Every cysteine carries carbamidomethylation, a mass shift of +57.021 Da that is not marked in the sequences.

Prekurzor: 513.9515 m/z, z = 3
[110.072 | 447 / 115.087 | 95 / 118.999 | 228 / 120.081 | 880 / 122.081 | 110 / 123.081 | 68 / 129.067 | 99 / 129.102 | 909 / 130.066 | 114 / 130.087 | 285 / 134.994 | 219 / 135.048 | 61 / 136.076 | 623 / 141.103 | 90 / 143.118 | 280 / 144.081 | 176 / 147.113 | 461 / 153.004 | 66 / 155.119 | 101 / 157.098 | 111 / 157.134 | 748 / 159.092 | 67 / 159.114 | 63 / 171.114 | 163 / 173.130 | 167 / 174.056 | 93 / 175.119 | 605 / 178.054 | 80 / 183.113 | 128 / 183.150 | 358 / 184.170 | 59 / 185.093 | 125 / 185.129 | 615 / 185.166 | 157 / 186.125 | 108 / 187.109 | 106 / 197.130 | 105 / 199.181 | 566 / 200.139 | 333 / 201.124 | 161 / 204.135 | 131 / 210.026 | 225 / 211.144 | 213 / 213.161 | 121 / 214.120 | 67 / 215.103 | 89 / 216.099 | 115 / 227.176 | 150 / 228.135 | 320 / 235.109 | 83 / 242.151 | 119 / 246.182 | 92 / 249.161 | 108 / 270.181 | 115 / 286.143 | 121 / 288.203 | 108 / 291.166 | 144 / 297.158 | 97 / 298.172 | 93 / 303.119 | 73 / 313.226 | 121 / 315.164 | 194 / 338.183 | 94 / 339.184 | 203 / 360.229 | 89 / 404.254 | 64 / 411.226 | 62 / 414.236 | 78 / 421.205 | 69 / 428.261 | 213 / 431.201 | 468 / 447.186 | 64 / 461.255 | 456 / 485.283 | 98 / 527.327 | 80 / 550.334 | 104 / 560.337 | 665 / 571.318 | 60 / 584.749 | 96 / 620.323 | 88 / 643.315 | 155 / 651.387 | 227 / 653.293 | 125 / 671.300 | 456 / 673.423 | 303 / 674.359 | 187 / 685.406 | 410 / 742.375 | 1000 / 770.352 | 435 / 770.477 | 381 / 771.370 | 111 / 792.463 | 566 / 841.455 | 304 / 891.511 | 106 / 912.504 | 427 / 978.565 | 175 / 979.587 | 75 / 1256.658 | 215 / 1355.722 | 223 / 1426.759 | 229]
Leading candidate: LAVDYSVPLVTNVK plus a sodium ion in place of a proton (+21.982 Da), site not determined
P(correct): 90%
Taxon: Saccharomyces cerevisiae
Precursor neutral mass: 1538.833 Da
Assigned peaks:
- y1-H2O, 129.102
- y1-NH3, 130.087
- immonium Y, 136.076
- y1, 147.113
- a2, 157.134
- b2, 185.129
- y2, 246.182
- internal VTN-H2O, 297.158
- internal VTN, 315.164
- y3, 360.229
- internal VTNV, 414.236
- b4, 421.205
- y5, 560.337
- y11-NH3^2, 620.323
- b6-H2O, 653.293
- b6, 671.300
- y6, 673.423
- y7, 770.477
- y11, 1256.658
- y12, 1355.722
- y13, 1426.759

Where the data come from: The study covers Chlamydomonas reinhardtii and Saccharomyces cerevisiae. Recorded for this sample: material: cell lysate; medium: full medium with 2% glucose; extract: GFP-Trap co-immunoprecipitation, on-bead tryptic digest. Peptides were generated by digestion with trypsin. Recorded on Q Exactive HF. Multiply charged fragments may be listed at their singly charged m/z, since the data were charge-deconvoluted.